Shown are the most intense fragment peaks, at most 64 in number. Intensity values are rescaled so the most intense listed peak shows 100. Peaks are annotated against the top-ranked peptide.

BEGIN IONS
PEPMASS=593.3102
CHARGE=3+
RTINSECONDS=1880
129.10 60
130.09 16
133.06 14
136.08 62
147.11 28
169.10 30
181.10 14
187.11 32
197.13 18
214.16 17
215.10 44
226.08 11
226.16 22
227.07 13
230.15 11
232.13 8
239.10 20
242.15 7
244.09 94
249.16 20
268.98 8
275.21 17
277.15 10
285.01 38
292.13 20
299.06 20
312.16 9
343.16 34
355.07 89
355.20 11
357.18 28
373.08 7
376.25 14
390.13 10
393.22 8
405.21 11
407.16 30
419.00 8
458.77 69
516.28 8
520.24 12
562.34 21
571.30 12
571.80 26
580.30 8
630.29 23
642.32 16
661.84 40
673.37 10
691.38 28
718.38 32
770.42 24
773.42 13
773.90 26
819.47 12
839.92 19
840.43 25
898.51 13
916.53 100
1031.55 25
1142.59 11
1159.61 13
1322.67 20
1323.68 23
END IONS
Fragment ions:
y7: 916.53
internal DQ: 244.09
y7^2+: 458.77
imm Y: 136.08
y1-H2O: 129.10
b2: 215.10
y10^2+: 661.84
b3: 343.16
y11^2+: 718.38
a2: 187.11
internal YQD: 407.16
y1: 147.11
internal DQL: 357.18
y5: 691.38
y9-NH3^2+: 571.80
y12-NH3^2+: 773.90
y8: 1031.55
y13^2+ 13C: 840.43
internal PKEWTK: 770.42
internal PK: 226.16
y4: 562.34
y10: 1322.67
internal YQ: 292.13
internal LY-CO: 249.16
y13^2+: 839.92
internal QL-CO: 214.16
y2: 275.21
internal PKEWT: 642.32
y1-NH3: 130.09
y3: 376.25
y7-H2O: 898.51
y9: 1159.61
y6: 819.47
y9-H2O^2+: 571.30
internal DQLY: 520.24
internal TK: 230.15
internal QLY: 405.21
y9-NH3: 1142.59
internal PKE: 355.20
y5-H2O: 673.37
internal LY: 277.15
y8^2+: 516.28
internal QL: 242.15
Candidate: VDQLYQDPKEWTKK
P(correct): 99%
Mass error: +2.3 ppm
Explained intensity: 75%
Observed mass: 1776.909 Da

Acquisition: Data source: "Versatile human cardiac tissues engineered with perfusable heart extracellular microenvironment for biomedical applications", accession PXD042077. Species sampled: Sus scrofa domesticus. Conditions of this sample: material: decellularized heart extracellular matrix hydrogel. The proteins were cleaved with trypsin. Acquisition details: instrument Q Exactive HF, fragmentation HCD.